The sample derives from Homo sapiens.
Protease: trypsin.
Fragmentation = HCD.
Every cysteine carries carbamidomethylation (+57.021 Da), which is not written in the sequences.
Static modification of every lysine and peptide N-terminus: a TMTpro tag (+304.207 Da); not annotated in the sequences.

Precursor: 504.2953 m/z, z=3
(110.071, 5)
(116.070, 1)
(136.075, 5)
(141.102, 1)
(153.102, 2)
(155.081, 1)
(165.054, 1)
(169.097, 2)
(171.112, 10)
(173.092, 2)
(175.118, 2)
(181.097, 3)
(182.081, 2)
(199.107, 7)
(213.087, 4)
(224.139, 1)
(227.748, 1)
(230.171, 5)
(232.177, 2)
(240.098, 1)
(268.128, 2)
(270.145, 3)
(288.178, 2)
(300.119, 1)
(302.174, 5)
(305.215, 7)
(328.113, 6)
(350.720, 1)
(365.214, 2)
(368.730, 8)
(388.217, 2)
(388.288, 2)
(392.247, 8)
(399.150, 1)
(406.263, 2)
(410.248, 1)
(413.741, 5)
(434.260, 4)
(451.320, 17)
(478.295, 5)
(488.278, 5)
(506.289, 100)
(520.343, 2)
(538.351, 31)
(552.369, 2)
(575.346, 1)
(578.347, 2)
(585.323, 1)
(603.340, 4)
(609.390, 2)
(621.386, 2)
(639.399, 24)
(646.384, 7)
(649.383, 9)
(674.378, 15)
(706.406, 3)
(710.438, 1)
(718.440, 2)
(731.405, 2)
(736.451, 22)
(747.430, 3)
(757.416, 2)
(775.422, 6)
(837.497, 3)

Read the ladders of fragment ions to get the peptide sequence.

Precursor record: m/z 504.2953 | charge 3+ | neutral mass 1509.864 Da.

y series, read from the C-terminus, beginning at water plus a proton (19.018):
y1 451.320: +432.302 = K(+304.21)
y2 538.351: +87.031 = S
y3 639.399: +101.048 = T
y4 736.451: +97.052 = P
y5 837.497: +101.046 = T
From: last y ion; to: whole peptide (MH+); difference: 673.37 = residues left unassigned

Take a proton (1.007) as the start and read the b series from the N-terminus:
b1 392.247: +391.240 = S with the terminal +304.21
b2 506.289: +114.042 = N
b3 603.340: +97.051 = P
b4 674.378: +71.038 = A
b5 775.422: +101.044 = T

Sequence matched: SNPATPTSK (theoretical mass 1509.865 Da).

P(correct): 0.99
Ions assigned:
| m/z | ion |
|---|---|
| 141.10 | int(PA-CO) |
| 155.08 | int(AT-H2O) |
| 169.10 | int(PA) |
| 171.11 | int(TP-CO) |
| 173.09 | int(AT) |
| 181.10 | int(TP-H2O) |
| 199.11 | int(TP) |
| 270.15 | int(PAT) |
| 305.22 | tag ion |
| 368.73 | y(4)^2 |
| 392.25 | b(1) |
| 410.25 | y(5)-H2O^2 |
| 451.32 | y(1) |
| 478.30 | a(2) |
| 488.28 | b(2)-H2O |
| 506.29 | b(2) |
| 520.34 | y(2)-H2O |
| 538.35 | y(2) |
| 575.35 | a(3) |
| 603.34 | b(3) |
| 621.39 | y(3)-H2O |
| 639.40 | y(3) |
| 646.38 | a(4) |
| 674.38 | b(4) |
| 718.44 | y(4)-H2O |
| 736.45 | y(4) |
| 747.43 | a(5) |
| 757.42 | b(5)-H2O |
| 775.42 | b(5) |
| 837.50 | y(5) |